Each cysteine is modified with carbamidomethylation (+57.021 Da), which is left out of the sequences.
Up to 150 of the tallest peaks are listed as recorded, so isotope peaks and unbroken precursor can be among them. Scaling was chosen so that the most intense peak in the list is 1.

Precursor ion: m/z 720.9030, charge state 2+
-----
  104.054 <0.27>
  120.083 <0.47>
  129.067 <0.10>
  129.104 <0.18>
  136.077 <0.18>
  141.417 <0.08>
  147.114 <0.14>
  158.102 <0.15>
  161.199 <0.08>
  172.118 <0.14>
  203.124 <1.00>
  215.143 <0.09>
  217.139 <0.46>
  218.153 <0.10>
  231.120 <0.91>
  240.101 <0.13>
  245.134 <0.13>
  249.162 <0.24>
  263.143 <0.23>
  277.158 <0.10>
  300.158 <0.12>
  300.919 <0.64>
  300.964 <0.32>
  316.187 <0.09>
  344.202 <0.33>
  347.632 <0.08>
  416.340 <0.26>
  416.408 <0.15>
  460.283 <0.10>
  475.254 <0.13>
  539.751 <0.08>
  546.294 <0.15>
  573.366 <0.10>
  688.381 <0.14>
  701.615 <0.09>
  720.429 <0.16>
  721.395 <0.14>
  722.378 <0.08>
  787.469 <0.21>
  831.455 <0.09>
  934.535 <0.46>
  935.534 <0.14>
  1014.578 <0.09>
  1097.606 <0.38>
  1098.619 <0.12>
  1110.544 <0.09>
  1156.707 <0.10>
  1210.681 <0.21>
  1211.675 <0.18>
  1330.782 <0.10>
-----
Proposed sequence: MVLYFVDLLEAK - 0.99
Modifications: none
Formula: C69H109N13O18S
Precursor error: +12.5 ppm
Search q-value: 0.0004
Organism: Carnobacterium maltaromaticum
Residues the ladder does not order: M1-V2, L9-E10
Explained peaks: imm M (104.05) | imm F (120.08) | y1-H2O (129.10) | imm Y (136.08) | y1 (147.11) | a2 (203.12) | y2 (218.15) | b2 (231.12) | internal-LY-CO (249.16) | internal-LY (277.16) | b3 (344.20) | y4 (460.28) | y5 (573.37) | y6 (688.38) | y7 (787.47) | y8 (934.54) | y8 M+1 (935.53) | y9 (1097.61) | y10 (1210.68) | y10 M+1 (1211.68)

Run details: Sample conditions: material: bacterial cells; medium: meat simulation medium; time: exponential growth phase. Proteolysis was carried out with trypsin. The spectra come from Q Exactive HF-X, and fragmentation was by HCD.